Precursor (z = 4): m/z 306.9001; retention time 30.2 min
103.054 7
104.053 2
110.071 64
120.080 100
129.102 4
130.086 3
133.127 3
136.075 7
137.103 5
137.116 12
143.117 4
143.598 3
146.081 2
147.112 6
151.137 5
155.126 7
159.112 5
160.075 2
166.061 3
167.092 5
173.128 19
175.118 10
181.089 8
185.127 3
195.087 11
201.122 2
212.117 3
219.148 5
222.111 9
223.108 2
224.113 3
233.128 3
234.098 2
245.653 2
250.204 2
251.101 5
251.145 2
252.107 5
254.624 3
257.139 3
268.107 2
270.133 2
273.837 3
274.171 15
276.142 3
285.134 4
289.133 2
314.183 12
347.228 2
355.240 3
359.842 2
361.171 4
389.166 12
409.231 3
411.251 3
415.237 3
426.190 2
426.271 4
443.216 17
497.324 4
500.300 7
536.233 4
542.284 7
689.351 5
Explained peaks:
175.118 y1 +R
443.216 y3 +HM
222.111 y3²⁺
542.284 y4 +V
689.351 y5 +F
276.142 y6³⁺ +H
359.842 y9³⁺ +HGG
270.133 y9⁴⁺
285.134 b2 +FH
536.233 b5 +GGH
289.133 y2-NH3
426.190 y3-NH3
257.139 a2
167.092 internal-HG-CO
195.087 internal-HG
252.107 internal-HGG
389.166 internal-HGGH
104.053 immonium M
110.071 immonium H
120.080 immonium F
First choice: FHGGHFVHMR [very strong, 99%]
Modifications: none
Chemical formula: C56H77N19O11S
Theoretical neutral mass: 1223.5771 Da
Mass error: -4.7 ppm
Explained intensity: 56%
Cleavages seen: 7 of 9
Protein: Heterogeneous nuclear ribonucleoprotein H3 (HNRNPH3, P31942)
Organism: Homo sapiens
Observed mass: 1223.571 Da
Order not shown by the fragments: H8-M9

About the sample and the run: Material from Homo sapiens was analysed. Conditions of this sample: material: cultured cells; method: SILAC triplex (light, medium, heavy), Q Exactive HCD DDA; mixed cell types: embryonic stem cells, embryonic stem cell-derived MSC, bone marrow-derived MSC; extract: cytosolic protein fraction; fraction: 12. These are HCD spectra.